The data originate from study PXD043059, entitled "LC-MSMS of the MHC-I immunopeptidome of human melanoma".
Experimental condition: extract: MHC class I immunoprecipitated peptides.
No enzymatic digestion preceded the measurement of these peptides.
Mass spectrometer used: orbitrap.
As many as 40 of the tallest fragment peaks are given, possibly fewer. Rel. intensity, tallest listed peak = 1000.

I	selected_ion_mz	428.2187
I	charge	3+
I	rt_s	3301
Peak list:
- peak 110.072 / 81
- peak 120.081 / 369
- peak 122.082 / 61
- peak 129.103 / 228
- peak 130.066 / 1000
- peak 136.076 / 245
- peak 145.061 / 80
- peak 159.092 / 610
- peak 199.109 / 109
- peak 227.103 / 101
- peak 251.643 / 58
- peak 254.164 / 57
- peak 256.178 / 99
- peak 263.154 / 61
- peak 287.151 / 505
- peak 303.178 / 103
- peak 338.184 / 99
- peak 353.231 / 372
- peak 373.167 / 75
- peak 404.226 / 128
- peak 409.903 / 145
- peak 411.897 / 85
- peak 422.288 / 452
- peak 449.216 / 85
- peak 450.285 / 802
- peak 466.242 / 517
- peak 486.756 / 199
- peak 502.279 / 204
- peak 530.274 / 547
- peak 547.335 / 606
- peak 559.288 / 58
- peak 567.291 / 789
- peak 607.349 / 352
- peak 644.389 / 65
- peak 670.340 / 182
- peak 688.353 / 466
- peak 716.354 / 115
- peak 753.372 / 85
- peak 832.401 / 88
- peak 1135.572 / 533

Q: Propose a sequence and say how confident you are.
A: FRPEWTQRY, probability 99%

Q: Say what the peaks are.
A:
y4 567.291
W immonium 159.092
b4 530.274
y8 1135.572
y3 466.242
b2-NH3 287.151
F immonium 120.081
Y immonium 136.076
a4 502.279
b5 716.354
internal PE-CO 199.109
internal PE 227.103
y2 338.184
y3-NH3 449.216
y5 753.372
y8-H2O 2+ 559.288
internal RP 254.164

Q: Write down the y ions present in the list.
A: y2, y3, y4, y5 and y8.

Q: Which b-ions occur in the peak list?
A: b4 and b5.

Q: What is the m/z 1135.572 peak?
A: The peak at m/z 1135.572 belongs to y8, i.e. the last 8 residues (RPEWTQRY), charge 1+.

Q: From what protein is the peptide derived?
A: EPM2A-interacting protein 1 (EPM2AIP1, Q7L775), residues 18 to 26.